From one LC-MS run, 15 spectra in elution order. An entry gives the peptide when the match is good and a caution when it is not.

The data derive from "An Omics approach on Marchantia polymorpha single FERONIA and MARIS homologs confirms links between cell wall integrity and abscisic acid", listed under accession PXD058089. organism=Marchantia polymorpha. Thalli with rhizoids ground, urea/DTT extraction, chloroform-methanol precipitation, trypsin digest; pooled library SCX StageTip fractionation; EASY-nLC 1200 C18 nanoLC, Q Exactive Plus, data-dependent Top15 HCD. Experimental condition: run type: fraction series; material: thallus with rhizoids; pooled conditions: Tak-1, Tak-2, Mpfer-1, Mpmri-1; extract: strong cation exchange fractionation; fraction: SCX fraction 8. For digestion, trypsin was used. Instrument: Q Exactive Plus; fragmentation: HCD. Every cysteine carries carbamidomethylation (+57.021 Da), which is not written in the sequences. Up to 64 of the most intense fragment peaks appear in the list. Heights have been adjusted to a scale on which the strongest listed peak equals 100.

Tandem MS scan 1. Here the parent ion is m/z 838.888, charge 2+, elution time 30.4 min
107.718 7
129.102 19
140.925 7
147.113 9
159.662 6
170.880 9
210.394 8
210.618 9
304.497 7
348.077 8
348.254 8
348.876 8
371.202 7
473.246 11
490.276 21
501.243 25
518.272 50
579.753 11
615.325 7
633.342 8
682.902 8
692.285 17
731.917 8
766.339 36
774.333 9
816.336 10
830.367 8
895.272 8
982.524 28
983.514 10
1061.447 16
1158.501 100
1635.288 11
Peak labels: y1 = 147.113 | y5 = 692.285 | y9 = 1061.447 | y10 = 1158.501 | y10++ = 579.753 | y14++ = 774.333 | b4 = 371.202 | b5 = 518.272 | b6 = 615.325 | y1-H2O = 129.102 | b5-NH3 = 501.243 | a5 = 490.276
Putative peptide: KGNAFPPANSPCCQK picked at isotope +1 - probable
Elemental formula: C70H110N22O22S2 | Calculated mass: 1674.7606 Da | Source protein: Bifunctional inhibitor/plant lipid transfer protein/seed storage helical domain-containing protein (AXG93_1762s1010, A0A176WAJ7)

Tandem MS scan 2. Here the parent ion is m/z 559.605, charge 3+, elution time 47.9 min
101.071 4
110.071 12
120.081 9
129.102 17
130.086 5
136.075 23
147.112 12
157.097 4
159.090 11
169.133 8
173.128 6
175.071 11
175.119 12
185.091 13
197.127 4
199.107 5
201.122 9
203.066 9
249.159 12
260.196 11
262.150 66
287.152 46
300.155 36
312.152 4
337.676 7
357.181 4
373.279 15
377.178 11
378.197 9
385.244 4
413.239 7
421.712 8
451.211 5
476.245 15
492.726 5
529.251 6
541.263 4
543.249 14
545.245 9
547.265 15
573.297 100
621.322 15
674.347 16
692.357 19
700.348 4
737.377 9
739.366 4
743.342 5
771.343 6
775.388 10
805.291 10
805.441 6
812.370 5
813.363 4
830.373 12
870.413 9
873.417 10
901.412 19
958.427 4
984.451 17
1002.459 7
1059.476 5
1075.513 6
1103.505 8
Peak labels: y1 = 175.119 | y2 = 262.150 | y3 = 377.178 | y4 = 476.245 | y5 = 573.297 | y5++ = 287.152 | y6 = 674.347 | y6++ = 337.676 | y7 = 775.388 | y13++ = 737.377 | b2 = 203.066 | b4 = 545.245 | b6 = 743.342 | b7 = 830.373 | b8 = 901.412 | b8++ = 451.211 | b9 = 1002.459 | b10 = 1103.505 | b7-H2O = 812.370 | b9-H2O = 984.451 | b9-H2O++ = 492.726 | b10-H2O++ = 543.249 | a2 = 175.071 | a8 = 873.417 | a10 = 1075.513 | int PV-CO = 169.133 | int PV = 197.127 | int PT = 199.107 | int TTP = 300.155 | int PVD = 312.152 | imm(W) = 159.090
Putative peptide: DSWRPTSATTPVDSR picked at isotope +1 - secure
Elemental formula: C70H110N22O26 | Calculated mass: 1674.7962 Da

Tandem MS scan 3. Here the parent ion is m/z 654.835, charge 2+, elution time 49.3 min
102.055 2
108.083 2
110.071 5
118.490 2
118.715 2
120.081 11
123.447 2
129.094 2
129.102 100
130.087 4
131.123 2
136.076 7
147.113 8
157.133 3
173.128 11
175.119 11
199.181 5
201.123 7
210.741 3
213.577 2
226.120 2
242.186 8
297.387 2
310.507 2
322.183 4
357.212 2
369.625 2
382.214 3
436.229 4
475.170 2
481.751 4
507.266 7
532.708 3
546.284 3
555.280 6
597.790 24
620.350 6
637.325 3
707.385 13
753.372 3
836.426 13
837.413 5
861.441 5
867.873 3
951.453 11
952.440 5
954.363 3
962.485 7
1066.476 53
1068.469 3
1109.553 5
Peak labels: y1 = 175.119 | y2 = 322.183 | y3 = 436.229 | y4 = 507.266 | y5 = 620.350 | y6 = 707.385 | y7 = 836.426 | y8 = 951.453 | y9 = 1066.476 | y10++ = 597.790 | b2 = 242.186 | b3 = 357.212 | int SL-CO = 173.128 | int SL = 201.123 | imm(E) = 102.055 | imm(F) = 120.081
Putative peptide: LKDDESLANFR picked at isotope +1 - secure
Elemental formula: C56H90N16O20 | Calculated mass: 1306.6517 Da | Source protein: ADP-ribosylhydrolase ARH3 (Mp_3g13360, A0AAF6B0D9)

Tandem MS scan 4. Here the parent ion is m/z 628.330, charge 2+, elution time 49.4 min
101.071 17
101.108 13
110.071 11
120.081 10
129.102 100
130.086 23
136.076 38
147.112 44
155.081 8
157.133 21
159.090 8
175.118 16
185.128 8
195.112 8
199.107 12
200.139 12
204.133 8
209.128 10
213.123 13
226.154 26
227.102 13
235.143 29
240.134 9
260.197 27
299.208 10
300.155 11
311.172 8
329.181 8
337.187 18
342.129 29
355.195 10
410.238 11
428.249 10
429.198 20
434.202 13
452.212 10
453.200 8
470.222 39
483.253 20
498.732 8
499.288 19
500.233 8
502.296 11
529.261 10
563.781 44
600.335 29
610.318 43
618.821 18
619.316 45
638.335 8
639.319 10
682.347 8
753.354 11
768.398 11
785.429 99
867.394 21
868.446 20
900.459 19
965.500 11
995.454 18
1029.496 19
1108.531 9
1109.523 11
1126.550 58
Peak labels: y1 = 147.112 | y2 = 260.197 | y4 = 502.296 | y6 = 785.429 | y7 = 900.459 | y8 = 1029.496 | y9 = 1126.550 | y9++ = 563.781 | b2 = 226.154 | b3 = 355.195 | b4 = 470.222 | b6 = 753.354 | b7 = 867.394 | b7++ = 434.202 | b8 = 995.454 | b9 = 1108.531 | y1-H2O = 129.102 | y1-NH3 = 130.086 | y6-NH3 = 768.398 | y9-NH3 = 1109.523 | b2-NH3 = 209.128 | b3-H2O = 337.187 | b4-H2O = 452.212 | b4-NH3 = 453.200 | a1 = 101.108 | parent-H2O++ = 618.821 | parent-NH3++ = 619.316 | int PE-CO = 199.107 | int PE = 227.102 | int PED = 342.129 | int PWNQL = 639.319 | imm(Q) = 101.071 | imm(W) = 159.090
Putative peptide: KPEDPWNQLK picked at isotope +1 - secure
Elemental formula: C57H87N15O17 | Calculated mass: 1253.6404 Da

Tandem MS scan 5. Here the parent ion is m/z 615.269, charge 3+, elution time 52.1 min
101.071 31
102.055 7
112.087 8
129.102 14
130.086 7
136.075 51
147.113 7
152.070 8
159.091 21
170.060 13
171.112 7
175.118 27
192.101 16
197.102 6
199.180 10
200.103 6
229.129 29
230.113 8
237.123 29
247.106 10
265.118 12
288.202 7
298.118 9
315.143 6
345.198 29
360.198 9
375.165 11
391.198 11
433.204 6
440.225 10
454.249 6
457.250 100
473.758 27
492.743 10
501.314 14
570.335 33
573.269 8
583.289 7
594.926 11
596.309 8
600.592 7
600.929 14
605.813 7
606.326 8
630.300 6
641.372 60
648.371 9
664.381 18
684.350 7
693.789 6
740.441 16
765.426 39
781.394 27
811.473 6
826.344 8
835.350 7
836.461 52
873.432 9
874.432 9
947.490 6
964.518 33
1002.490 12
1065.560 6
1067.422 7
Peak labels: y1 = 175.118 | y4 = 454.249 | y5 = 583.289 | y6 = 684.350 | y7 = 781.394 | y7++ = 391.198 | b2 = 315.143 | b14++ = 835.350 | y2-NH3 = 229.129 | b2-NH3 = 298.118 | b14-H2O++ = 826.344 | imm(Q) = 101.071 | imm(E) = 102.055 | imm(R-NH3) = 112.087 | imm(W) = 159.091
Putative peptide: WQLDQ[Deamidated]M[Oxidation]EDPTEAHAR - favoured

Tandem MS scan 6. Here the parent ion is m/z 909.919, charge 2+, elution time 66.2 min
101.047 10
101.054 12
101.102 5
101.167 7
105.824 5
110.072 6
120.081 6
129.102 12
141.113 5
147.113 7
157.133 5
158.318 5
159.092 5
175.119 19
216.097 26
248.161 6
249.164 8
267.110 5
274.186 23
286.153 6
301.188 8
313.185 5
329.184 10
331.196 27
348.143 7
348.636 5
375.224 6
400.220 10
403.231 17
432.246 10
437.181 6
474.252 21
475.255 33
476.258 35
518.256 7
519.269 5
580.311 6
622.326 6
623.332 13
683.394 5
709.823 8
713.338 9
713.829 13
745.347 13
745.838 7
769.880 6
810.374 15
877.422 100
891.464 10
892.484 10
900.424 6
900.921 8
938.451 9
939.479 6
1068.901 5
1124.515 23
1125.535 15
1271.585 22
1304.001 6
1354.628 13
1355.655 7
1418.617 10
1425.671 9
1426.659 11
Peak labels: y1 = 175.119 | y2 = 274.186 | y3 = 403.231 | y4 = 518.256 | y6 = 810.374 | y7 = 938.451 | y9 = 1124.515 | y10 = 1271.585 | y11 = 1418.617 | y11++ = 709.823 | y12++ = 745.347 | b3 = 216.097 | b4 = 329.184 | b5 = 400.220 | y11-CH4SO = 1354.628 | y12-CH4SO = 1425.671 | y12-CH4SO++ = 713.338 | a4 = 301.188 | parent-CH4SO++ = 877.422 | parent-H2O++ = 900.424 | parent-NH3++ = 900.921 | int GAIA = 313.185 | imm(F) = 120.081
Putative peptide: SGAIAM[Oxidation]FGEKYEDEVR picked at isotope +1 - probable
Elemental formula: C78H120N20O28S | Calculated mass: 1816.8302 Da

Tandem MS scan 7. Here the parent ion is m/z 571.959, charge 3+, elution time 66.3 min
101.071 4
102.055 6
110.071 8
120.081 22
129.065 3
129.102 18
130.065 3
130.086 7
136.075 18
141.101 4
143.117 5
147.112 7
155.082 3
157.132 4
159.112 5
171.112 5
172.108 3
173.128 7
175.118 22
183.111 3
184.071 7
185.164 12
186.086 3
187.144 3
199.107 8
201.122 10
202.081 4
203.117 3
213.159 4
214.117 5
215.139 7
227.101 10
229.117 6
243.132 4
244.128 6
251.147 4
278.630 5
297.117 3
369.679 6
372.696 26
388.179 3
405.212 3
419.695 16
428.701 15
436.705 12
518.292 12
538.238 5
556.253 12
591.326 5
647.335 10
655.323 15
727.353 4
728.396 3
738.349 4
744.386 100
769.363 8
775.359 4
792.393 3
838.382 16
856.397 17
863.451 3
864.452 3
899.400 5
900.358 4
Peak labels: y1 = 175.118 | y3 = 405.212 | y4 = 518.292 | y5 = 647.335 | y6 = 744.386 | y6++ = 372.696 | b2 = 251.147 | b5 = 556.253 | b5++ = 278.630 | b6 = 655.323 | b7 = 769.363 | b8 = 856.397 | b8++ = 428.701 | y3-NH3 = 388.179 | y6-NH3 = 727.353 | b5-H2O = 538.238 | b6-CH4SO = 591.326 | b8-CH4SO = 792.393 | b8-H2O = 838.382 | b8-H2O++ = 419.695 | int AV-CO = 143.117 | int AV = 171.112 | int SL-CO = 173.128 | int SL-H2O = 183.111 | int NS-H2O = 184.071 | int LT-CO = 187.144 | int PE-CO = 199.107 | int SL = 201.122 | int NS = 202.081 | int VN = 214.117 | int LT = 215.139 | int PE = 227.101 | int EL = 243.132 | imm(E) = 102.055 | imm(H) = 110.071
Putative peptide: HLM[Oxidation]SAVNSLPELTER picked at isotope +1 - secure
Elemental formula: C72H121N21O25S | Calculated mass: 1711.8563 Da

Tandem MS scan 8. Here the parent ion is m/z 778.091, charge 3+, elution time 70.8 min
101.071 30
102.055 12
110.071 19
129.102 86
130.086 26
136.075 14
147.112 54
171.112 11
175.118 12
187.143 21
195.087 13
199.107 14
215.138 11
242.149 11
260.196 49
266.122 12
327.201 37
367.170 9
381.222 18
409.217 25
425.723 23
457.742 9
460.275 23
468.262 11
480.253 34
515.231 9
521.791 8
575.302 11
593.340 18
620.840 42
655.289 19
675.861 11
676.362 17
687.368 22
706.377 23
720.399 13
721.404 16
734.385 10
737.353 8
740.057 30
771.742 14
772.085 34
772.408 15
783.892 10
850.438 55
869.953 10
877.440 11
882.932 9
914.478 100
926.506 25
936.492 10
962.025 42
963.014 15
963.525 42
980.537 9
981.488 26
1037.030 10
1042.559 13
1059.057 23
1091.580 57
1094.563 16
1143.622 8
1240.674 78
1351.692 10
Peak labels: y1 = 147.112 | y2 = 260.196 | y4 = 460.275 | y5 = 575.302 | y8 = 914.478 | y8++ = 457.742 | y9++ = 521.791 | y10 = 1143.622 | y11 = 1240.674 | y11++ = 620.840 | y15++ = 869.953 | y16++ = 926.506 | y17++ = 962.025 | y18+++ = 687.368 | y19++ = 1059.057 | y19+++ = 706.377 | y20+++ = 740.057 | b2 = 215.138 | b4 = 409.217 | b5 = 480.253 | b6 = 593.340 | b7 = 721.404 | b8 = 850.438 | b8++ = 425.723 | b9 = 963.525 | b10 = 1091.580 | b17++ = 936.492 | y1-H2O = 129.102 | y1-NH3 = 130.086 | y12-NH3 = 1351.692 | y12-H2O++ = 675.861 | y12-NH3++ = 676.362 | b18-H2O++ = 963.014 | a2 = 187.143 | a4 = 381.222 | parent-H2O+++ = 771.742 | parent-NH3+++ = 772.085 | int PT-CO = 171.112 | int GH = 195.087 | int PT = 199.107 | int LQ = 242.149 | int GHA = 266.122 | int PTK = 327.201 | int TGHA = 367.170 | int PLEDAE = 655.289 | imm(Q) = 101.071 | imm(E) = 102.055 | imm(H) = 110.071
Putative peptide: ITGHALQELQPTKPLEDAEIK picked at isotope +1 - secure
Elemental formula: C103H171N27O34 | Calculated mass: 2330.2482 Da | Source protein: ERBB-3 BINDING PROTEIN 1 (AXG93_1774s1310, A0A176W361)

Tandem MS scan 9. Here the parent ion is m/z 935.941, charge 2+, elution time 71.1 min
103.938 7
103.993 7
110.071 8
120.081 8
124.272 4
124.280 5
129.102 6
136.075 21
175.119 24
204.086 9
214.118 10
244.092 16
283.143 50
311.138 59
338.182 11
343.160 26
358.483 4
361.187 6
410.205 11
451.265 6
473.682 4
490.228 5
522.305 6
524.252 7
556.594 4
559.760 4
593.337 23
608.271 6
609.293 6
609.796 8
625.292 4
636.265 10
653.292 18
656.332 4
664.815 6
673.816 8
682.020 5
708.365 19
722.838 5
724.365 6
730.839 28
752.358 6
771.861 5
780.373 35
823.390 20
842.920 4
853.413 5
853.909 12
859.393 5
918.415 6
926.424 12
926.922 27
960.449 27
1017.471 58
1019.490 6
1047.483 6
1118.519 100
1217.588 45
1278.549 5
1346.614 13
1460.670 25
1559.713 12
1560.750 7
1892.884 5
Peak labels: y1 = 175.119 | y2 = 338.182 | y3 = 451.265 | y4 = 522.305 | y5 = 593.337 | y6 = 708.365 | y7 = 823.390 | y8 = 960.449 | y9 = 1017.471 | y10 = 1118.519 | y10++ = 559.760 | y11 = 1217.588 | y11++ = 609.293 | y12++ = 673.816 | y13 = 1460.670 | y13++ = 730.839 | y14++ = 780.373 | y15++ = 853.909 | b2 = 311.138 | b3 = 410.205 | b4 = 524.252 | b5 = 653.292 | b6 = 752.358 | b7 = 853.413 | b9 = 1047.483 | y12-H2O++ = 664.815 | y14-NH3++ = 771.861 | b5-NH3 = 636.265 | a2 = 283.143 | a5 = 625.292 | a6 = 724.365 | a9 = 1019.490 | parent-H2O++ = 926.424 | parent-NH3++ = 926.922 | int VN = 214.118 | int NE = 244.092 | int VNE = 343.160 | int FVN = 361.187 | int FVNE = 490.228 | imm(H) = 110.071 | imm(F) = 120.081 | imm(Y) = 136.075 | y11++ iso1 = 609.796
Putative peptide: YFVNEVTGHDDAALYR picked at isotope +1 - secure
Elemental formula: C84H120N22O27 | Calculated mass: 1868.8693 Da

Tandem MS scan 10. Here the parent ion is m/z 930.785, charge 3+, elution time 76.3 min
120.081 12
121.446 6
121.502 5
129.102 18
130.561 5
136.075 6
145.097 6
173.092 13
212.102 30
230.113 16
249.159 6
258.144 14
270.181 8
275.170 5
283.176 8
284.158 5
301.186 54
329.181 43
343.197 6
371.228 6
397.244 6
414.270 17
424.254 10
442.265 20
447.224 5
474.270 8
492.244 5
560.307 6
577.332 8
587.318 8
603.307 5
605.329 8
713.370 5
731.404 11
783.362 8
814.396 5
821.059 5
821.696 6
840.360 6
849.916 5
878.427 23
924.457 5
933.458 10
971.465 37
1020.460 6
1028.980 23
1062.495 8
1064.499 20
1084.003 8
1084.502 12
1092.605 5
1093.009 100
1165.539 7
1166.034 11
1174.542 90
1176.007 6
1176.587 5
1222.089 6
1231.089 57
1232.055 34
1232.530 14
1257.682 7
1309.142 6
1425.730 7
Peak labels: y2 = 275.170 | y4 = 474.270 | y5 = 603.307 | y6 = 731.404 | y8 = 933.458 | y9 = 1062.495 | y12 = 1425.730 | y12++ = 713.370 | y14++ = 814.396 | y15++ = 849.916 | y16++ = 878.427 | y17++ = 971.465 | y18++ = 1028.980 | y19++ = 1064.499 | y20++ = 1093.009 | y21++ = 1174.542 | y22++ = 1231.089 | b2 = 173.092 | b3 = 230.113 | b4 = 329.181 | b5 = 442.265 | b6 = 605.329 | y1-H2O = 129.102 | y2-NH3 = 258.144 | y18-NH3++ = 1020.460 | y20-H2O++ = 1084.003 | y20-NH3++ = 1084.502 | y21-H2O++ = 1165.539 | y21-NH3++ = 1166.034 | b3-H2O = 212.102 | b5-H2O = 424.254 | b6-H2O = 587.318 | a2 = 145.097 | a4 = 301.186 | a5 = 414.270 | a6 = 577.332 | int GVL = 270.181 | int TGVL = 371.228 | imm(Y) = 136.075
Putative peptide: ATGVLYGADWGASDHILESDKEAQQK picked at isotope +1 - secure
Elemental formula: C121H185N33O43 | Calculated mass: 2788.3304 Da | Source protein: UspA domain-containing protein (AXG93_2584s1430, A0A176VGL5)

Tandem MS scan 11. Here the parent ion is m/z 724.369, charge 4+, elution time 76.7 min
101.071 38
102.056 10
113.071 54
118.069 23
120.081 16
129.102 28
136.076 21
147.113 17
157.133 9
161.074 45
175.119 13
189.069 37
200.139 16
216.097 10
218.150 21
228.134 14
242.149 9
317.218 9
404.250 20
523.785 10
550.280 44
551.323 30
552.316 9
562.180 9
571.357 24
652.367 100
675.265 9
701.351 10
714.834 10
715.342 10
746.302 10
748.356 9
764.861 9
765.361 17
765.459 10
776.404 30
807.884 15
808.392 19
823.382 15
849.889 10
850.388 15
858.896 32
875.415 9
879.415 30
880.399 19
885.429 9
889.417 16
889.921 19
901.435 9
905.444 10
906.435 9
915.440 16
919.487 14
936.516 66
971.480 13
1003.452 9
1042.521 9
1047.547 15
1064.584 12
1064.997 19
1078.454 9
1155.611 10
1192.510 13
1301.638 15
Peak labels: y1 = 147.113 | y2 = 218.150 | y3 = 317.218 | y4 = 404.250 | y5 = 551.323 | y6 = 652.367 | y9 = 936.516 | b2 = 189.069 | b5 = 562.180 | b6 = 675.265 | b7 = 746.302 | b15++ = 823.382 | b16++ = 858.896 | b17++ = 915.440 | b20++ = 1064.997 | y1-H2O = 129.102 | y2-H2O = 200.139 | y9-NH3 = 919.487 | y10-NH3 = 1047.547 | y10-H2O++ = 523.785 | b16-H2O++ = 849.889 | b16-NH3++ = 850.388 | b17-H2O++ = 906.435 | a2 = 161.074 | int NT = 216.097 | int NI = 228.134 | int LQ = 242.149 | imm(Q) = 101.071 | imm(E) = 102.056 | imm(F) = 120.081
Putative peptide: GMEDELAKENNKNTAALQGNITFSVAK picked at isotope +1 - secure
Elemental formula: C122H201N35O44S | Calculated mass: 2892.4287 Da | Source protein: 33 kDa subunit of oxygen evolving system of photosystem II (AXG93_4295s1910, A0A176WD99)

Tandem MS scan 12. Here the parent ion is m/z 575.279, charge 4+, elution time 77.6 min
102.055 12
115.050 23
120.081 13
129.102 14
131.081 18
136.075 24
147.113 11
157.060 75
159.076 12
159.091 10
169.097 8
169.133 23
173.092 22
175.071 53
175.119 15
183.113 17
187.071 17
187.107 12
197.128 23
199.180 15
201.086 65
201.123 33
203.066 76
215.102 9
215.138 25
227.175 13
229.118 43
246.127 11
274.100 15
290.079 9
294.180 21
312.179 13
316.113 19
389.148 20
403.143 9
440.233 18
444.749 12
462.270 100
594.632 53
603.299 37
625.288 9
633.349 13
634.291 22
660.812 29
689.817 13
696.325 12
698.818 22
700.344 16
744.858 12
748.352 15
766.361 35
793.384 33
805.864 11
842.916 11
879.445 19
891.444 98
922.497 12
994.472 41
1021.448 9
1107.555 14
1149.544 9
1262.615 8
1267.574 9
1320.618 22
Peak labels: y1 = 147.113 | y2 = 294.180 | y3++ = 183.113 | y4 = 462.270 | y9 = 1021.448 | y10 = 1149.544 | y11 = 1262.615 | y12++ = 700.344 | y13++ = 793.384 | y14++ = 842.916 | y15++ = 891.444 | y15+++ = 594.632 | b2 = 203.066 | b3 = 274.100 | b4 = 403.143 | y1-H2O = 129.102 | a2 = 175.071 | int DAE = 316.113 | int PVWHL = 633.349 | imm(E) = 102.055 | imm(F) = 120.081 | imm(W) = 159.091
Putative peptide: SDAEIPVWHLKEDEADPAFK picked at isotope +1 - probable
Elemental formula: C104H153N25O34 | Calculated mass: 2296.1012 Da

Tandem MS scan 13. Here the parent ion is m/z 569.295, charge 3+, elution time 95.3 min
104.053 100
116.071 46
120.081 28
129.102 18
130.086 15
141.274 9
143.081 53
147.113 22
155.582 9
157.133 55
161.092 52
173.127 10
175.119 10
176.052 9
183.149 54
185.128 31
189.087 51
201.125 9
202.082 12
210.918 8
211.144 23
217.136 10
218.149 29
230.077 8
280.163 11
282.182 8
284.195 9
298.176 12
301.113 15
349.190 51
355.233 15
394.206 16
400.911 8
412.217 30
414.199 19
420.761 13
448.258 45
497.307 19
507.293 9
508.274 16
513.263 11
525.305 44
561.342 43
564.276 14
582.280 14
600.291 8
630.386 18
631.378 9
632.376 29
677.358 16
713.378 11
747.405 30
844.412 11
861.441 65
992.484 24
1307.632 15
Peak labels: y1 = 147.113 | y2 = 218.149 | y3 = 349.190 | y4 = 448.258 | y5 = 561.342 | y6 = 632.376 | y7 = 747.405 | y8 = 861.441 | y9 = 992.484 | b2 = 189.087 | b6 = 600.291 | b7 = 713.378 | b8 = 844.412 | y1-H2O = 129.102 | y1-NH3 = 130.086 | y2-NH3 = 201.125 | b6-H2O = 582.280 | a2 = 161.092 | int AL-CO = 157.133 | int PL-CO = 183.149 | int AL = 185.128 | int SN = 202.082 | int PL = 211.144 | int ND = 230.077 | int PLS-H2O = 280.163 | int ALV = 284.195 | int PLS = 298.176 | int NDA = 301.113 | int PLSN = 412.217 | int NDAL = 414.199 | int PLSNL = 525.305 | imm(M) = 104.053
Putative peptide: STPLSNLMNDALVMAK picked at isotope +1 - secure
Elemental formula: C72H125N19O24S2 | Calculated mass: 1703.8586 Da | Source protein: Glycylpeptide N-tetradecanoyltransferase (AXG93_1774s1220, A0A176W3D7)

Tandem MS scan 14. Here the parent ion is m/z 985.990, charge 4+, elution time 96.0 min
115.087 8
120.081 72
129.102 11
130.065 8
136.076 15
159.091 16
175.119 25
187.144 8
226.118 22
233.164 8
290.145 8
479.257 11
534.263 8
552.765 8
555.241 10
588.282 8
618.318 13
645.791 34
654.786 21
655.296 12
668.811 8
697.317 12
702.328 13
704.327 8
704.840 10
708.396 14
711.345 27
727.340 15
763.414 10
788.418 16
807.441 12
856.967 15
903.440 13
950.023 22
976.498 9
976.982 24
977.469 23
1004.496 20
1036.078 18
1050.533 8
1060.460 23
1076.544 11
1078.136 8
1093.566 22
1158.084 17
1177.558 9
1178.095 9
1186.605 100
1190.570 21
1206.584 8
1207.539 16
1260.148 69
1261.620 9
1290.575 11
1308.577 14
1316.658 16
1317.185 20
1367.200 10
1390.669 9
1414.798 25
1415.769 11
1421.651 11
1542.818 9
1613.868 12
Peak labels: y1 = 175.119 | y10 = 1076.544 | y13 = 1414.798 | y14 = 1542.818 | y15 = 1613.868 | y15++ = 807.441 | y16++ = 856.967 | y17++ = 950.023 | y19++ = 1036.078 | y20++ = 1093.566 | y21++ = 1158.084 | y22++ = 1186.605 | y23++ = 1260.148 | y24++ = 1316.658 | y25++ = 1367.200 | b5 = 534.263 | b10 = 1060.460 | b11 = 1207.539 | b12 = 1308.577 | b12++ = 654.786 | b13 = 1421.651 | b13++ = 711.345 | y14-NH3++ = 763.414 | y22-NH3++ = 1178.095 | b12-H2O = 1290.575 | b12-H2O++ = 645.791 | b13-H2O++ = 702.328 | b22-H2O++ = 1190.570 | int QP = 226.118 | imm(F) = 120.081 | imm(W) = 159.091
Putative peptide: LDAPHPDEGQFTLFGEDTAWVAQPLKDESGLSLLSR picked at isotope +1 - probable
Elemental formula: C176H267N45O58 | Calculated mass: 3938.9327 Da | Source protein: Major facilitator superfamily (MFS) profile domain-containing protein (AXG93_4542s1250, A0A176W0K9)

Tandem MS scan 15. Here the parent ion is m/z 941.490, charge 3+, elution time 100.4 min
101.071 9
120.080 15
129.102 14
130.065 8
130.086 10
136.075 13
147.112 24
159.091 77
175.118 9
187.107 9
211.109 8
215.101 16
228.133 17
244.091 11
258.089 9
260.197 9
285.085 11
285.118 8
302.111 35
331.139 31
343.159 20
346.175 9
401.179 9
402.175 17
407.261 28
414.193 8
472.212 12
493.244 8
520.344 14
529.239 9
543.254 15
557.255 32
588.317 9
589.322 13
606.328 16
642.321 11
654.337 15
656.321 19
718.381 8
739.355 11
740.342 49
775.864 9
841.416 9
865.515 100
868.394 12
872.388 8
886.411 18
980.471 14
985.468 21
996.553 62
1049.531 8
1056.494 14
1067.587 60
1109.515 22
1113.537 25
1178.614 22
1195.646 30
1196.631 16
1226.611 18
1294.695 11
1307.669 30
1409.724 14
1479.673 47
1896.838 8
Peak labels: y1 = 147.112 | y2 = 260.197 | y3 = 407.261 | y4 = 520.344 | y7 = 865.515 | y8 = 996.553 | y9 = 1067.587 | y10 = 1195.646 | y11 = 1294.695 | y12 = 1409.724 | b2 = 215.101 | b5 = 557.255 | b6 = 656.321 | b8 = 886.411 | b9 = 985.468 | b11 = 1113.537 | b12 = 1226.611 | y1-H2O = 129.102 | y1-NH3 = 130.086 | y10-NH3 = 1178.614 | y10-H2O++ = 589.322 | b7-H2O = 739.355 | b7-NH3 = 740.342 | b8-H2O = 868.394 | a2 = 187.107 | int QV = 228.133 | int DQ = 244.091 | int WD = 302.111 | int QAM = 331.139 | int VDQ = 343.159 | int PTF = 346.175 | int WDV = 401.179 | int DVQA = 414.193 | int WDVQ = 529.239 | int PTFIF = 606.328 | imm(Q) = 101.071 | imm(F) = 120.080 | imm(W) = 159.091
Putative peptide: VDVDQVTEVAGLWDVQAMPTFIFIK picked at isotope +1 - secure
Elemental formula: C131H201N29O38S | Calculated mass: 2820.4408 Da